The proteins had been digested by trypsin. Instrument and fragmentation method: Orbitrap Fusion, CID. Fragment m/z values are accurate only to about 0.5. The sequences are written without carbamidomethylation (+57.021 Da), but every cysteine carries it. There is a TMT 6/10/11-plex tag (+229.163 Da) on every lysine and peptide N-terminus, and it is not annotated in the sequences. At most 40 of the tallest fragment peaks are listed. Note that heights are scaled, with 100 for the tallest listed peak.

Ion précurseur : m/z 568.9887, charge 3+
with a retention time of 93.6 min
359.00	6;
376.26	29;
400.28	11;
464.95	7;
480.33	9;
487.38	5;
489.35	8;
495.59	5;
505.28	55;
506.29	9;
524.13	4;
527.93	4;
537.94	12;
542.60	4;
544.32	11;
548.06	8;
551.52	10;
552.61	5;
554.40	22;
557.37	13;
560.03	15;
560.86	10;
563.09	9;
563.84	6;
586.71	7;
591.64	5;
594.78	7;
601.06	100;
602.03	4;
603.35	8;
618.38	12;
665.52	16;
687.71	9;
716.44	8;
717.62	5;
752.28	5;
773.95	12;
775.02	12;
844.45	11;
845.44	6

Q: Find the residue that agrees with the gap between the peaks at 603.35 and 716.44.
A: The distance between the peaks is 113.09, which fits the residue mass of leucine or isoleucine (L/I), 113.08.

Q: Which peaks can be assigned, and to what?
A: 601.06 b9^2, 505.28 y2, 376.26 y1, 665.52 b10^2, 618.38 y3, 544.32 b8^2, 844.45 b6, 480.33 b7^2, 563.09 precursor-H2O^3, 506.29 y2 13C, 489.35 b3, 716.44 b5, 603.35 b4, 845.44 b6 13C, 487.38 y2-H2O

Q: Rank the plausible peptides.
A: ASTNLQDQLEK, probability 99%

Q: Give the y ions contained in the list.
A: y1, y2 and y3.

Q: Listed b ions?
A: b3, b4, b5, b6, b7, b8, b9 and b10.

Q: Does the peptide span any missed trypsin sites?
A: None were missed.

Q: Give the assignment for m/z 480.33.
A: Peak m/z 480.33 -> b7^2: the first 7 residues (ASTNLQD), charge 2+.